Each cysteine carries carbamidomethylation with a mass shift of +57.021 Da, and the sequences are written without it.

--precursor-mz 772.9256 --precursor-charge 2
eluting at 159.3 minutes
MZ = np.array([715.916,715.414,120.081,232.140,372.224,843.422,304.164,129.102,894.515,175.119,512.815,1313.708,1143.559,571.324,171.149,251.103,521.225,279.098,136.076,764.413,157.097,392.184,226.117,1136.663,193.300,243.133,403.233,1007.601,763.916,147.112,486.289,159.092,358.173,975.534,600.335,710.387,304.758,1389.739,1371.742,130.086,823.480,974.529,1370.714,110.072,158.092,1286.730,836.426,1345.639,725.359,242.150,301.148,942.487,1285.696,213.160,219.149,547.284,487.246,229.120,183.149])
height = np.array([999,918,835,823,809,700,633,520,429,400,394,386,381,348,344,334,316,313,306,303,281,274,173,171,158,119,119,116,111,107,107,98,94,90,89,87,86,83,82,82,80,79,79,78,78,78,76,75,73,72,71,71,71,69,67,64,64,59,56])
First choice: DYLEIALRPLEGR, 0.99
Modifications: none | Formula: C69H113N19O21 | Mass error: +0.5 ppm | Bonds covered: 7 of 12 | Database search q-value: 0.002 | Neutral mass: 1543.837 Da
Fragment annotation:
136.076 → Imm-Y
158.092 → y1-NH3+
175.119 → y1+
232.140 → y2+
243.133 → LE internal
251.103 → a2+
279.098 → b2+
392.184 → b3+
512.815 → y9++
521.225 → b4+
571.324 → y5+
710.387 → y6-NH3+
715.414 → y12++
715.916 → y12++ M+1
763.916 → precursor-H2O++
764.413 → precursor-NH3++
823.480 → y7-NH3+
894.515 → y8-NH3+
974.529 → b8+
975.534 → b8+ M+1
1007.601 → y9-NH3+
1313.708 → b11+
1370.714 → b12+

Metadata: The digestion used trypsin. Instrument of acquisition: Q Exactive.